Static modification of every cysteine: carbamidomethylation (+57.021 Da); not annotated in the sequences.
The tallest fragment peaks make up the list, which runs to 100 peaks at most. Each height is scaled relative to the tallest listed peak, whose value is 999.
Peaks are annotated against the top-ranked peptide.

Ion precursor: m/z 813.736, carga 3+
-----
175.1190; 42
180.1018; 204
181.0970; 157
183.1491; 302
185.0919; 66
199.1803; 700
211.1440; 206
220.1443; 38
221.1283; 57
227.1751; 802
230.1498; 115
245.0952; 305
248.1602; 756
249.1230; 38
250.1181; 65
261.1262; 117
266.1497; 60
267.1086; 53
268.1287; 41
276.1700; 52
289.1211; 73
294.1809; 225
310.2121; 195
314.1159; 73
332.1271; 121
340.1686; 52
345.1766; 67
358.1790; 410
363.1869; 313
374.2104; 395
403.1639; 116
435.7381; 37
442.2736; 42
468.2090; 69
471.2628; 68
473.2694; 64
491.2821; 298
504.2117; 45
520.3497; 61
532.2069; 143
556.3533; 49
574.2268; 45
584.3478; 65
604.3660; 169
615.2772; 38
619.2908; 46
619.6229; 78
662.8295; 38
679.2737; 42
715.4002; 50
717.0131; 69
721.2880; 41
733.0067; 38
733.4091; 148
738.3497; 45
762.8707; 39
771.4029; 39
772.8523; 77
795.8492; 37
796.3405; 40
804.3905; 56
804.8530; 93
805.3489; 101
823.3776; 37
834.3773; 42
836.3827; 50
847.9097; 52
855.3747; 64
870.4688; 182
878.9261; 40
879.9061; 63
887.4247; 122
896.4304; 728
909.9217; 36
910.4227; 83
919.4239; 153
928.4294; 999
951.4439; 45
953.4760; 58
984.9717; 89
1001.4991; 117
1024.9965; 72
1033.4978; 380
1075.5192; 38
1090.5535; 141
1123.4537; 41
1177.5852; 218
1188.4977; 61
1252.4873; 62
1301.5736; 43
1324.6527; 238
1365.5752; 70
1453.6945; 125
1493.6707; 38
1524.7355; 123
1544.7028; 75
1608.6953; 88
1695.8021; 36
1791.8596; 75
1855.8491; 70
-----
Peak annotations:
internal-PL-CO 183.1491
internal-PS 185.0919
a2 199.1803
internal-PL 211.1440
b2 227.1751
y2-H2O 230.1498
internal-M(+15.99)P 245.0952
y2 248.1602
internal-LM(+15.99) 261.1262
internal-HE 267.1086
b3-CH4SO 310.2121
internal-PSM(+15.99)-H2O 314.1159
internal-PSM(+15.99) 332.1271
y3-H2O 345.1766
internal-LM(+15.99)P 358.1790
y3 363.1869
b3 374.2104
internal-PSM(+15.99)A 403.1639
y7^2+ 435.7381
b4 471.2628
y4-H2O 473.2694
y4 491.2821
b5-CH4SO 520.3497
internal-PSM(+15.99)AE 532.2069
a5 556.3533
b5 584.3478
y5 604.3660
y11^2+ 662.8295
internal-PSM(+15.99)AEF 679.2737
y6-H2O 715.4002
y6 733.4091
y19^3+ 738.3497
y13^2+ 762.8707
y14-CH4SO^2+ 804.3905
y14^2+ 836.3827
y15-CH4SO^2+ 847.9097
y7 870.4688
y15^2+ 879.9061
y16-CH4SO^2+ 896.4304
y16-H2O^2+ 919.4239
y16^2+ 928.4294
y17^2+ 984.9717
y18-CH4SO^2+ 1001.4991
y18^2+ 1033.4978
y9 1090.5535
y10 1177.5852
y11 1324.6527
y12 1453.6945
y13 1524.7355
y16-CH4SO 1791.8596
y16 1855.8491
Top candidate: LLM(+15.99)PLPSM(+15.99)AEFSGYHEIKDTK
Estimated confidence: firm, 99%
Other possibilities: none
Chemical formula: C109H171N25O34S2
Bonds covered: 17 of 20
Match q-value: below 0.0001
Protein match: Outer membrane protein transport protein (VSAL_I2269, B6EJ27)
Precursor neutral mass: 2438.186 Da
Residues the ladder does not order: G13-Y14, T20-K21

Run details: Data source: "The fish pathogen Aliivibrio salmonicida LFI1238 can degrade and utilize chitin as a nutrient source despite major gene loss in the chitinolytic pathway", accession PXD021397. The sample was obtained from Aliivibrio salmonicida LFI1238. Enzyme: trypsin. MS2 spectra: HCD, acquired on Q Exactive.